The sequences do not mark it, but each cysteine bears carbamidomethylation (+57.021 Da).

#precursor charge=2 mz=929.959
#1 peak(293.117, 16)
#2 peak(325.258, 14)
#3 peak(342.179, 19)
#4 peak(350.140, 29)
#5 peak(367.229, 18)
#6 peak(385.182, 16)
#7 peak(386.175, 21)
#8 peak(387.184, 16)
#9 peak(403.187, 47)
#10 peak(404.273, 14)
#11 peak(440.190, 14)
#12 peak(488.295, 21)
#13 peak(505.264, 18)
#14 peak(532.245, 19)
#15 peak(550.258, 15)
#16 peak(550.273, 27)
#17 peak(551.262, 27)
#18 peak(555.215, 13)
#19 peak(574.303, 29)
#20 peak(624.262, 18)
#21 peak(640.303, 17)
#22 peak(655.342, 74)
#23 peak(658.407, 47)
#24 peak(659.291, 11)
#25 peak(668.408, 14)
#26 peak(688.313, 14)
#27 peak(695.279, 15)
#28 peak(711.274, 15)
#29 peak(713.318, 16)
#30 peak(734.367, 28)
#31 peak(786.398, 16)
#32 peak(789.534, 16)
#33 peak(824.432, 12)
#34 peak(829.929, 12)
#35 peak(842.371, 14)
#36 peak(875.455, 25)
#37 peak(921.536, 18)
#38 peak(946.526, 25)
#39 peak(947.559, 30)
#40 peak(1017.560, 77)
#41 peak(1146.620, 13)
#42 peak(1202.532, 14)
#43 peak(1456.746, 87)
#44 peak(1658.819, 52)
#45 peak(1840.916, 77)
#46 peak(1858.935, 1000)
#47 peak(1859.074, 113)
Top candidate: SLSDFYEACKGLELAR [very likely, 90%]
Mods: only the fixed ones; Elemental formula: C81H127N21O27S; Share of listed intensity explained: 66%; Bond coverage: 8 of 15; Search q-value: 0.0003
Identified fragments:
b4-H2O: 385.182
b4: 403.187
y4: 488.295
b5-H2O: 532.245
b5: 550.258
y11^2+: 655.342
b6: 713.318
y13^2+: 786.398
b7: 842.371
y8: 946.526
y9: 1017.560
y10: 1146.620
y12: 1456.746
y14: 1658.819
parent: 1858.935

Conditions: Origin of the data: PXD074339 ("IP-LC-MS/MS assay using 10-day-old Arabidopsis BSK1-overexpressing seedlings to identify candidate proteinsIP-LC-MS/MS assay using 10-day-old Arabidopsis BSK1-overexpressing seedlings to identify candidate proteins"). The sample was taken from Arabidopsis thaliana. Experimental condition: material: seedlings; time: 10 days; extract: anti-GFP immunoprecipitation. Digestion was done with trypsin. Instrument: timsTOF Pro, CID.